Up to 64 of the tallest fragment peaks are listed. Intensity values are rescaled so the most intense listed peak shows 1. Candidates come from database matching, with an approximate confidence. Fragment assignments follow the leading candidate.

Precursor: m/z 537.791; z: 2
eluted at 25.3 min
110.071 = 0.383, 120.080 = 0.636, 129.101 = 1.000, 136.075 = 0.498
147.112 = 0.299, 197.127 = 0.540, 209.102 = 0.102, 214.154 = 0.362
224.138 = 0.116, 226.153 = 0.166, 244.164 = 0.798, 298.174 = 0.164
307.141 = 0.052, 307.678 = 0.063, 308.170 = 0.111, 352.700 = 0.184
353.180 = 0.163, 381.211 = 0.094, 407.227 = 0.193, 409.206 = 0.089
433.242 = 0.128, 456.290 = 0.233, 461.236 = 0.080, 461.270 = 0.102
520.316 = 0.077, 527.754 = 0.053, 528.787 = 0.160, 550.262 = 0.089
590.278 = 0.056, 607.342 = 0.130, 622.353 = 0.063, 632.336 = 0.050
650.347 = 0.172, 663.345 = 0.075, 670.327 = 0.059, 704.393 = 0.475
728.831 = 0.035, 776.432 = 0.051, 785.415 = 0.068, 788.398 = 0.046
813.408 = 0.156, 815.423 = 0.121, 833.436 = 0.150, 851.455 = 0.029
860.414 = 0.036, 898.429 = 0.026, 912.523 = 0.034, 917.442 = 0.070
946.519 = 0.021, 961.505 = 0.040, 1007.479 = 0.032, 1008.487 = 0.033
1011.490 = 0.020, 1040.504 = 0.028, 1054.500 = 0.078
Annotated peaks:
  129.101 y1-H2O
  244.164 y2
  136.075 immonium Y
  704.393 y6
  214.154 a2
  147.112 y1
  407.227 y3
  352.700 y6 2+
  650.347 b6-H2O
  226.153 y2-H2O
  298.174 int. PSL
  353.180 b3-H2O
  528.787 precursor-H2O 2+
  813.408 b7-H2O
  833.436 y7
  607.342 y5
  815.423 y7-H2O
  224.138 b2-H2O
  461.236 int. PSLY
  946.519 y8
Ranked matches:
1. QIEPSLYPK (prob. 0.99)
Matched intensity: 59%
Protein's organism: Homo sapiens

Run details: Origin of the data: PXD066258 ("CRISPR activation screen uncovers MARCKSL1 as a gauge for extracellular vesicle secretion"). Sample origin: Homo sapiens. Peptides were produced with trypsin as the protease. Which fragmentation method? HCD.